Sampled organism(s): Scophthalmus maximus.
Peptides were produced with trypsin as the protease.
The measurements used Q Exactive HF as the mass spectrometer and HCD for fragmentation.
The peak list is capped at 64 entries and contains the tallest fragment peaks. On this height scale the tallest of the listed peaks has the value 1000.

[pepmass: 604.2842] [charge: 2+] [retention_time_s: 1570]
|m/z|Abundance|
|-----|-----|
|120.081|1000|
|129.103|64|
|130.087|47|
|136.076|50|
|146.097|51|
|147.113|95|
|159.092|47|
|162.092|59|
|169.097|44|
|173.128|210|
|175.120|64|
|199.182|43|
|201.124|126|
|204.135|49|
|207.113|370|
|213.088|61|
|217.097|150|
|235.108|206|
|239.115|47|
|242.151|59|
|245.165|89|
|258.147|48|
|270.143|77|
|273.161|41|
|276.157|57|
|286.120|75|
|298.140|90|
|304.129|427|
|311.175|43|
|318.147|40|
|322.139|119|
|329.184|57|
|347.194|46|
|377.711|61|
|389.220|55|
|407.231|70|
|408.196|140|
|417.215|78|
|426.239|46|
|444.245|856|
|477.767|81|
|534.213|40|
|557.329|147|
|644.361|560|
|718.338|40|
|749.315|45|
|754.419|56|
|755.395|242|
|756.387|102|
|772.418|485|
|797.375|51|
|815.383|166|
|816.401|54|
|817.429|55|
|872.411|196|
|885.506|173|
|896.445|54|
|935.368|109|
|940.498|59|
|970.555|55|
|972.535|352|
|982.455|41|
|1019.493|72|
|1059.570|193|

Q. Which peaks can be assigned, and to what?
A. 120.081 [imm(F)], 175.120 [y1], 318.147 [b3-H2O], 408.196 [y7 2+], 534.213 [y4], 718.338 [y6], 797.375 [y7-H2O], 815.383 [y7], 872.411 [y8], 1019.493 [y9]

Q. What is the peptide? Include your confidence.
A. TSFGPLADEDR - 0.99
Probable co-eluting peptide: FSSLQSLPAEK, charge 2, m/z 603.82; its peaks: 147.113 [y1], 235.108 [b2], 276.157 [y2], 322.139 [b3], 347.194 [y3], 444.245 [y4], 557.329 [y5], 644.361 [y6], 772.418 [y7], 885.506 [y8], 972.535 [y9], 1059.570 [y10]